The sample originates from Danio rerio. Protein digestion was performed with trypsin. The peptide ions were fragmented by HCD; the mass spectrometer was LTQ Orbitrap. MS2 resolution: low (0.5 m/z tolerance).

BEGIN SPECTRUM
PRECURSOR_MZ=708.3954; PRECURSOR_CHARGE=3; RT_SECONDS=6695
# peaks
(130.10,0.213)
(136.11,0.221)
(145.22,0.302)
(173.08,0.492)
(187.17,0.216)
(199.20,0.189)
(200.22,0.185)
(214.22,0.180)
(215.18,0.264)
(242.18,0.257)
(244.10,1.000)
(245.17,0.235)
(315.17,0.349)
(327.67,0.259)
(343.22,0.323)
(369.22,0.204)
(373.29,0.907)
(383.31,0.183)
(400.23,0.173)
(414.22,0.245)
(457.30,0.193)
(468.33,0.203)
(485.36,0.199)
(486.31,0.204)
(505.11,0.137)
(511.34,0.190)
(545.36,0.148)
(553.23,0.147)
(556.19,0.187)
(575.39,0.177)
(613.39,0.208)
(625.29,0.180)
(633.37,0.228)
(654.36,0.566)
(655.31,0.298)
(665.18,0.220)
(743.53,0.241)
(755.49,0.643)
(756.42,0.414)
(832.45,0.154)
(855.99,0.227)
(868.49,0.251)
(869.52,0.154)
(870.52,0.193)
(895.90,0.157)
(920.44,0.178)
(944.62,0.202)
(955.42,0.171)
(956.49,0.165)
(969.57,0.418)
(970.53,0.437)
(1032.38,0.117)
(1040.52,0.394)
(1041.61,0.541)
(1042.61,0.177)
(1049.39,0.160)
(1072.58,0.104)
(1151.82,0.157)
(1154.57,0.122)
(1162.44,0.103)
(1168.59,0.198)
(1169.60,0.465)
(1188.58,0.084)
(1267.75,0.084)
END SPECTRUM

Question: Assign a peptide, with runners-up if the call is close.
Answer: TAAVAAASVNVQATITPALPEK
Confidence in the match: 0.99
Next best: none

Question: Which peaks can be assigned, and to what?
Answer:
  373.29 y3 +PEK
  187.17 y3++
  486.31 y4 +L
  654.36 y6 +PA
  327.67 y6++
  755.49 y7 +T
  868.49 y8 +I
  969.57 y9 +T
  1040.52 y10 +A
  1168.59 y11 +Q
  1267.75 y12 +V
  173.08 b2 +TA
  244.10 b3 +A
  343.22 b4 +V
  414.22 b5 +A
  556.19 b7 +AA
  955.42 b11
  1154.57 b13 +QA
  130.10 y1-NH3
  625.29 b8-H2O
  145.22 a2
  315.17 a4
  457.30 a6
  485.36 b6 or y9++
  655.31 y6 M+1
  869.52 y8 M+1